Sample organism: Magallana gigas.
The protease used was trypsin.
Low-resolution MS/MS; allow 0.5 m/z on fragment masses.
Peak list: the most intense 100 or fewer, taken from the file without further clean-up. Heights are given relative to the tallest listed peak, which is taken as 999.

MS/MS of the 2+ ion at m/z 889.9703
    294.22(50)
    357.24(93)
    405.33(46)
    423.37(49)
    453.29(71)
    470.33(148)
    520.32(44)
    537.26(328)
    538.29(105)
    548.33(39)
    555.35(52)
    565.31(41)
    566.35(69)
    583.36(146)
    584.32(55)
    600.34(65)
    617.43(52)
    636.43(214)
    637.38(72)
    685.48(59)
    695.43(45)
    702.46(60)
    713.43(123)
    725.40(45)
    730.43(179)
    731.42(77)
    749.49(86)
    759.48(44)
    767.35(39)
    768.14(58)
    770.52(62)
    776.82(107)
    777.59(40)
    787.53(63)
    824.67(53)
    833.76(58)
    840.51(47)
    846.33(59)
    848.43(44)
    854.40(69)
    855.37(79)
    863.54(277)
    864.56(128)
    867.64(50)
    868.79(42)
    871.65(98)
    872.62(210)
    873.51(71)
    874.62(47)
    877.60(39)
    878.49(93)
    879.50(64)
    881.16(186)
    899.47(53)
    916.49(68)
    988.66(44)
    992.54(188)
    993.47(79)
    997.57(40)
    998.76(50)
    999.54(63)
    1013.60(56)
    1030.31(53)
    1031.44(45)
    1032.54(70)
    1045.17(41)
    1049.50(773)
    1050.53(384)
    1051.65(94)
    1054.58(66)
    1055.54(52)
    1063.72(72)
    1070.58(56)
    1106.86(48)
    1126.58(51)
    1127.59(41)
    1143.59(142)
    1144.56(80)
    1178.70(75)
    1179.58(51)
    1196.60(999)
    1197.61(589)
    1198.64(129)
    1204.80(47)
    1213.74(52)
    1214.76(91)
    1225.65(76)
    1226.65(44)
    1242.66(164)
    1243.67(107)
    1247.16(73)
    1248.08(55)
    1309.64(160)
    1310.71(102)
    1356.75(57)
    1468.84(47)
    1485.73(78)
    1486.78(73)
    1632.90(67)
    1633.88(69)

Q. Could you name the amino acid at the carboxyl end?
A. The residue is lysine (K).

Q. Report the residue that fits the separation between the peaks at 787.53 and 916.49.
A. The interval measures 128.96 and matches glutamate (E), residue mass 129.04.

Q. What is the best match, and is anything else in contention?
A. LLNEIFGENIVNEFK
Confidence in the match: near certain
Close rivals: none found

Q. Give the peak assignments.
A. 294.22 [y2], 537.26 [y4], 636.43 [y5], 749.49 [y6], 863.54 [y7], 992.54 [y8], 1049.50 [y9], 1196.60 [y10], 1309.64 [y11], 776.82 [y13^2], 470.33 [b4], 583.36 [b5], 730.43 [b6], 787.53 [b7], 916.49 [b8], 1143.59 [b10], 1242.66 [b11], 1356.75 [b12], 1485.73 [b13], 1632.90 [b14], 520.32 [y4-NH3], 1032.54 [y9-NH3], 453.29 [b4-NH3], 565.31 [b5-H2O], 566.35 [b5-NH3], 713.43 [b6-NH3], 899.47 [b8-NH3], 1126.58 [b10-NH3], 1225.65 [b11-NH3], 555.35 [a5], 702.46 [a6], 759.48 [a7], 1214.76 [a11], 881.16 [precursor-H2O^2], 538.29 [y4+i], 584.32 [b5+i], 637.38 [y5+i], 864.56 [y7+i], 993.47 [y8+i], 1050.53 [y9+i], 1127.59 [b10-NH3+i], 1144.56 [b10+i], 1197.61 [y10+i], 1226.65 [b11-NH3+i], 1243.67 [b11+i], 1310.71 [y11+i], 1486.78 [b13+i], 1633.88 [b14+i]

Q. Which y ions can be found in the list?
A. y2, y4, y5, y6, y7, y8, y9, y10, y11 and y13.

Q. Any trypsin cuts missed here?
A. Count: 0.